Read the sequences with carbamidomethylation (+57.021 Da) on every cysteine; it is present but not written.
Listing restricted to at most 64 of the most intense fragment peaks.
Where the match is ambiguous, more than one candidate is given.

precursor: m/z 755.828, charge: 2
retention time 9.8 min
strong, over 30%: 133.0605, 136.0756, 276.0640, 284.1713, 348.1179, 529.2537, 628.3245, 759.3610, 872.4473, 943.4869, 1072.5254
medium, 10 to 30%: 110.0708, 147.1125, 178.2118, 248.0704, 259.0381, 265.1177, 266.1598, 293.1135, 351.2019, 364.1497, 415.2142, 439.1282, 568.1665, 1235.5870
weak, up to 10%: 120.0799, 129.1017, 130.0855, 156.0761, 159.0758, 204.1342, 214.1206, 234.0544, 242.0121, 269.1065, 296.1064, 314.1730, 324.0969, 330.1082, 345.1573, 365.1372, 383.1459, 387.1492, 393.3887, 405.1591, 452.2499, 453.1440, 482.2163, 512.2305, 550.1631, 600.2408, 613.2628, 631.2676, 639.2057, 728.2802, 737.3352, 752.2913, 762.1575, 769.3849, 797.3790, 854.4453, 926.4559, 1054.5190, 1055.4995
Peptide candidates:
1. DCYEALMVNMHK - very strong, 99%
Formula: C63H99N17O20S3
Theoretical neutral mass: 1509.6414 Da
Bonds covered: 10 of 11
Order not shown by the fragments: D1-C2
Ions assigned:
- 147.1125: y1
- 284.1713: y2
- 415.2142: y3
- 529.2537: y4
- 628.3245: y5
- 759.3610: y6
- 872.4473: y7
- 943.4869: y8
- 1072.5254: y9
- 1235.5870: y10
- 276.0640: b2
- 439.1282: b3
- 568.1665: b4
- 639.2057: b5
- 752.2913: b6
- 129.1017: y1-H2O
- 130.0855: y1-NH3
- 266.1598: y2-H2O
- 512.2305: y4-NH3
- 926.4559: y8-NH3
- 1054.5190: y9-H2O
- 1055.4995: y9-NH3
- 550.1631: b4-H2O
- 248.0704: a2
- 265.1177: int(YE-CO)
- 269.1065: int(MH)
- 293.1135: int(YE)
- 314.1730: int(EAL)
- 345.1573: int(MVN)
- 364.1497: int(YEA)
- 383.1459: int(NMH)
- 453.1440: int(CYE)
- 482.2163: int(VNMH)
- 110.0708: Imm-H
- 136.0756: Imm-Y

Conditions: Proteins were cut into peptides with trypsin. Measurements were performed with Orbitrap Fusion Lumos as the instrument.